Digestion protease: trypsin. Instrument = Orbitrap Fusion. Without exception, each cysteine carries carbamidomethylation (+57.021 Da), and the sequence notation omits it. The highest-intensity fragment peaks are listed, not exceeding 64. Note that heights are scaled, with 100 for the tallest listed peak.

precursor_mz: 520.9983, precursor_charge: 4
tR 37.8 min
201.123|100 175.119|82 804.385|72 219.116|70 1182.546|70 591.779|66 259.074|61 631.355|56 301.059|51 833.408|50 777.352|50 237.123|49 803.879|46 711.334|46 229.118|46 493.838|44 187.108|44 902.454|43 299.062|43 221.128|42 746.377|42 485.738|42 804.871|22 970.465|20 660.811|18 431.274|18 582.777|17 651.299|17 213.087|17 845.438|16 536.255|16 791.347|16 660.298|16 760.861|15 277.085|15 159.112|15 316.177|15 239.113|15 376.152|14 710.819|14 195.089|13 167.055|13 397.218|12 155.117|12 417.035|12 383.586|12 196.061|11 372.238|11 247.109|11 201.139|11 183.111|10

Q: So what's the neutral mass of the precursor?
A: 2079.964 Da, from (m/z − 1.00728) × 4.

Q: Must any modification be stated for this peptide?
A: Yes, the peptide bears oxidation on M3.

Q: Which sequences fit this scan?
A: VEM[Oxidation]VSVTHPDHSDAEQKR (firm)

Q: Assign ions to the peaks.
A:
internal VS-CO 159.112
y1 175.119
internal VS 187.108
a2 201.123
internal PD 213.087
internal M[Oxidation]V-CO 219.116
b2 229.118
internal TH 239.113
internal M[Oxidation]V 247.109
internal EM[Oxidation]-H2O 259.074
internal EM[Oxidation] 277.085
y5²⁺ 316.177
b3 376.152
y3 431.274
y8²⁺ 485.738
y14³⁺ 536.255
y10-H2O²⁺ 582.777
y10²⁺ 591.779
y5 631.355
y11-H2O²⁺ 651.299
y11²⁺ 660.298
y6 746.377
y14²⁺ 803.879
y14²⁺+i 804.385
y7 833.408
y8 970.465
y10 1182.546